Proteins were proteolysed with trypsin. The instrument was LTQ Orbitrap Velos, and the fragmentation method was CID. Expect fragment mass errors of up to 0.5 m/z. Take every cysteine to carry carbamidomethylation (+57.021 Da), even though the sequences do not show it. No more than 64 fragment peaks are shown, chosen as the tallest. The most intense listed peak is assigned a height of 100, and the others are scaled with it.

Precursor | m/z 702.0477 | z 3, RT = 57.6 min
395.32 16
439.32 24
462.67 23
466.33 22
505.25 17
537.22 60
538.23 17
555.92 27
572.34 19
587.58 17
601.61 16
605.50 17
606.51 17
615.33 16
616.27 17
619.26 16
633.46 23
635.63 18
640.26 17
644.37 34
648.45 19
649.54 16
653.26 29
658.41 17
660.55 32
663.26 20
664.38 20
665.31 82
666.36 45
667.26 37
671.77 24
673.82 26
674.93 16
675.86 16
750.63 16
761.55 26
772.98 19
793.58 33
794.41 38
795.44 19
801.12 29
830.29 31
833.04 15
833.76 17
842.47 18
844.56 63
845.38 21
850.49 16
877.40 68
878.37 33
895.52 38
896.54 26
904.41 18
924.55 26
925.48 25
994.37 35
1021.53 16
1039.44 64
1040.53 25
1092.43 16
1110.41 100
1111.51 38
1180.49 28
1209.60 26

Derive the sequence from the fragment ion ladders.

Precursor: m/z 702.0477; charge: 3+; neutral mass: 2103.121 Da.

y series, reading in from the C-terminus, initial value water plus a proton (19.018):
y(n) 505.25: +486.23 = an unresolved gap
y(n) 633.46: +128.21 = K/Q
y(n) 761.55: +128.09 = K/Q
y(n) 924.55: +163.00 = Y
y(n) 1039.44: +114.89 = D
y(n) 1110.41: +70.97 = A
y(n) 1209.60: +99.19 = V
From the last y ion to the intact peptide (MH+): 894.53 = an unresolved gap

Start at 1.007 (a proton) and follow the b series from the N-terminus:
b(n) 395.32: +394.31 = an unresolved gap
b(n) 466.33: +71.01 = A
b(n) 537.22: +70.89 = A
b(n) 665.31: +128.09 = K/Q
b(n) 794.41: +129.10 = E
b(n) 895.52: +101.11 = T
b(n) 994.37: +98.85 = V
b(n) 1180.49: +186.12 = a gap that may be W, or A + D, or E + G, or S + V (this step gives no order)

Putting the steps together: <394.31>AA(K/Q)ETVADY(K/Q)(K/Q)<486.23>. This is not a full sequence.

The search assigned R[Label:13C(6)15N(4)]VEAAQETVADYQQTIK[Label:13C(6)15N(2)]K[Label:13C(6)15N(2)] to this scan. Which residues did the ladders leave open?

394.31 Da is R[Label:13C(6)15N(4)]VE, whose residues add up to 394.220.
486.23 Da is TIK[Label:13C(6)15N(2)]K[Label:13C(6)15N(2)], whose residues add up to 486.350.
Calculated mass 2103.117 Da; observed 2103.121 Da.

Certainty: confident
Ion assignments:
395.32,b3
466.33,b4
505.25,y4
537.22,b5
538.23,b5 iso1
555.92,y9^2
605.50,y10^2
615.33,y5-H2O
633.46,y5
665.31,b6
666.36,b6 iso1
761.55,y6
794.41,b7
795.44,b7 iso1
877.40,b8-H2O
878.37,b8-H2O iso1
895.52,b8
896.54,b8 iso1
924.55,y7
994.37,b9
1021.53,y8-H2O
1039.44,y8
1040.53,y8 iso1
1110.41,y9
1111.51,y9 iso1
1180.49,b11
1209.60,y10